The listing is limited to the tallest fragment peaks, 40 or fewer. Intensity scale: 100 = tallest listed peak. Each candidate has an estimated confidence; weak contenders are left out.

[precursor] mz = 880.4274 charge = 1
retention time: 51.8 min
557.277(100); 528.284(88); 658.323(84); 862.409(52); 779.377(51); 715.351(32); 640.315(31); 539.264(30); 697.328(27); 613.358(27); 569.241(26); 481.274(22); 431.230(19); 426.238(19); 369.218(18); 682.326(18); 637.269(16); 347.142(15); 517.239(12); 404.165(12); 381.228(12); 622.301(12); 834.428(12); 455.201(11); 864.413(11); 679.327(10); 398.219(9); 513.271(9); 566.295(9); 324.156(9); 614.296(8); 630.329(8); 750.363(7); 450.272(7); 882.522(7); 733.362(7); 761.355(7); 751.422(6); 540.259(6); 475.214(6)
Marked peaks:
- 324.156: y(3)
- 347.142: int. GGMT
- 369.218: b(4)
- 426.238: b(5)
- 455.201: y(4)
- 539.264: b(6)-18
- 540.259: b(6)-18 isotope
- 557.277: b(6)
- 569.241: y(6)
- 630.329: a(7)
- 640.315: b(7)-18
- 658.323: b(7)
- 682.326: y(7)
- 697.328: b(8)-18
- 715.351: b(8)
- 761.355: y(8)-18
- 779.377: y(8)
- 862.409: parent-18
Peptide: TPLGGMTGF
ID confidence: high
PTMs: none
Theoretical neutral mass: 879.4160 Da
Precursor mass error: +4.6 ppm
Bond coverage: 8 of 8
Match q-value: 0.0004
Source protein: Splicing factor 3B subunit 1 (SF3B1, O75533)
Location: 436-444
Species: Homo sapiens
Observed mass: 879.420 Da
Stretches of unproven order: none

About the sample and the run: The origin of the sample is Homo sapiens. Experimental condition: material: pancreatic islets; clinical group: non-diabetic donor; treatment: none (untreated); extract: HLA class I-bound peptides (W6/32 immunoprecipitation). The peptides were measured without protease digestion. Acquisition was done on timsTOF SCP.